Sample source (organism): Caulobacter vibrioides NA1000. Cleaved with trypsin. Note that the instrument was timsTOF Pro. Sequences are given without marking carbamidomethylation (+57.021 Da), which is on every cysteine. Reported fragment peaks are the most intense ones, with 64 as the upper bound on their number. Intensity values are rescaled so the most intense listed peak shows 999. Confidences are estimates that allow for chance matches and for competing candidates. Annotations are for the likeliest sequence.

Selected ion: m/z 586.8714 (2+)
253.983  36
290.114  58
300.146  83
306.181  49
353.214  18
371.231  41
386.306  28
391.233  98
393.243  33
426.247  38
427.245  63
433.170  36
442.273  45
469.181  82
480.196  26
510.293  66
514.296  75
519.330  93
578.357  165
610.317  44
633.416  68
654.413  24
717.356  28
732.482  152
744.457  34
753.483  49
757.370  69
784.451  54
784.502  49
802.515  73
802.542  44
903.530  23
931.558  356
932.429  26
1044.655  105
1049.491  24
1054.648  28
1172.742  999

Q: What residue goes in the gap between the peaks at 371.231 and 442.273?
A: The match is alanine (A): gap 71.042, residue mass 71.037.

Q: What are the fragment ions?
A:
391.23: y3 +PFK
519.33: y4 +K
802.52: y7 +AVI
931.56: y8 +E
1044.66: y9 +I
371.23: b3 +KIE
442.27: b4 +A
654.41: b6 +VI
393.24: y7-NH3++
353.21: b3-H2O
578.36: parent-NH3++
1172.74: parent

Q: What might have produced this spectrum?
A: KIEAVIKPFK
Conf.: 99%

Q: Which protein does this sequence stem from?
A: Nitrogen regulatory protein P-II (glnB, A0A0H3C8U4), residues 3 to 12.

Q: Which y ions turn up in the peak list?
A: y3, y4, y7, y8 and y9.